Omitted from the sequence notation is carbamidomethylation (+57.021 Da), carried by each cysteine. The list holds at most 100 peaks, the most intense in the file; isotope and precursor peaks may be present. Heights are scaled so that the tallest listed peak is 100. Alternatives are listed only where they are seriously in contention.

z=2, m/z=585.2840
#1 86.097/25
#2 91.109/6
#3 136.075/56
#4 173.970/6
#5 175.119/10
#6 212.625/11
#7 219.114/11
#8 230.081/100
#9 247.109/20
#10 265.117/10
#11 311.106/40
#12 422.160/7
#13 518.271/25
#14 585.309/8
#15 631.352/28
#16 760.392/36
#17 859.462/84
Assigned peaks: 175.119 y1, 518.271 y5, 631.352 y6, 760.392 y7, 859.462 y8, 311.106 b2, 247.109 b2-CH4SO, 86.097 Imm-L/I, 136.075 Imm-Y
Peptide: YM(+15.99)VELASGQR 0.99
Modified residues: oxidation on M2; Mass error: -1.0 ppm; Explained intensity: 67%; Cleavages seen: 5 of 9; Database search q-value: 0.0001; Measured neutral mass: 1168.553 Da

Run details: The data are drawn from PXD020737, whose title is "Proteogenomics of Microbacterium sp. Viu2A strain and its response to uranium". The sample originates from Microbacterium sp. The sample: strain: Viu2A. Protease used: trypsin. Data were collected on Q Exactive HF.